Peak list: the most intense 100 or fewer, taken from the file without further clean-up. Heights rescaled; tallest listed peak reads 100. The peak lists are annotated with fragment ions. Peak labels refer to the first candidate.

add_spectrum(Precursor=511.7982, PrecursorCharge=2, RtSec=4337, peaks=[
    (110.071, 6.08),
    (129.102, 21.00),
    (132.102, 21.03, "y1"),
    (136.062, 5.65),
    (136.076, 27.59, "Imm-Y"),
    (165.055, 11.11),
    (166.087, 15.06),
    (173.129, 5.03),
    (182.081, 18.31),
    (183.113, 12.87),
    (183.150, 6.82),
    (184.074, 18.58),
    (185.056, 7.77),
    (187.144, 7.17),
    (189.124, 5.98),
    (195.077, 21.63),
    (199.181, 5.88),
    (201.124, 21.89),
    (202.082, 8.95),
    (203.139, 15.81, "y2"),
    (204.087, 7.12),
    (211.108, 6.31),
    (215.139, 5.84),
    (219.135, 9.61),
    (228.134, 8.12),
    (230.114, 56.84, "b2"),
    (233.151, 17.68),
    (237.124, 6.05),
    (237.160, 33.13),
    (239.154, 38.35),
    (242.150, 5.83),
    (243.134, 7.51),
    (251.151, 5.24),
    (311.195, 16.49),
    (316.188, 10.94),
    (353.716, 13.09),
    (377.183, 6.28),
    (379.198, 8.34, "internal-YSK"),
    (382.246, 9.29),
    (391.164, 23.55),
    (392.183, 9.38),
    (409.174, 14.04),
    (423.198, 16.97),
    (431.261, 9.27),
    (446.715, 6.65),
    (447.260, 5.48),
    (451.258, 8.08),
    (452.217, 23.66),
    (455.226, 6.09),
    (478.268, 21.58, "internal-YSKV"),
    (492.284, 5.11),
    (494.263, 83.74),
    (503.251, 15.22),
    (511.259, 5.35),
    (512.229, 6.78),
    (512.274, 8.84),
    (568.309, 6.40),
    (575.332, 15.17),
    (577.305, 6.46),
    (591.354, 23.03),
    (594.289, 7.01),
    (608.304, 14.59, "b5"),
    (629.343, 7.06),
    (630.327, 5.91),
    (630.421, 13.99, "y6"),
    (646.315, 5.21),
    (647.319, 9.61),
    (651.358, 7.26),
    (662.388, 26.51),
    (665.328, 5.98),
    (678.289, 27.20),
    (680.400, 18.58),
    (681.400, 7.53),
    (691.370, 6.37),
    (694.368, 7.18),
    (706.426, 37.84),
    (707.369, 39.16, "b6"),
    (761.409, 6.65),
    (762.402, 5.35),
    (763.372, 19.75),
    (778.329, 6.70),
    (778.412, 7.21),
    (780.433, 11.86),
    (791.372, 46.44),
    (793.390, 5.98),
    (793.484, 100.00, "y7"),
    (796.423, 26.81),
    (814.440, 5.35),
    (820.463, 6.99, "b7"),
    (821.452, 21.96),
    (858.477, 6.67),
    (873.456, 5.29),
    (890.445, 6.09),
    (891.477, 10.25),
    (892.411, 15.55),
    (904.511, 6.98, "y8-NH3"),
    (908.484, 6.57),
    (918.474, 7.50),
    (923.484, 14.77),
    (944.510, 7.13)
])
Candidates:
  TQYSKVLAL (0.99)
PTMs: none | Error: +1.0 ppm | Intensity explained: 23% | Backbone bonds with an ion: 6 of 8 | Source protein: Transforming growth factor beta-1 proprotein (TGFB1, P01137) | Protein positions: 334-342 | Organism: Homo sapiens | Observed mass: 1021.582 Da

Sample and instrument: Organism: Homo sapiens. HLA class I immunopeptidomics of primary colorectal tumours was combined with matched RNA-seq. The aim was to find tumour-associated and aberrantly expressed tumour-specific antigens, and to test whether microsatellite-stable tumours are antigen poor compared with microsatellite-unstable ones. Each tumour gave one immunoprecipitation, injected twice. Sample details: material: primary tumor tissue (colon); clinical group: colorectal adenocarcinoma; extract: HLA class I peptides (W6/32 immunoprecipitation). Sample preparation did not include digestion with a protease. Instrument = Orbitrap Ascend.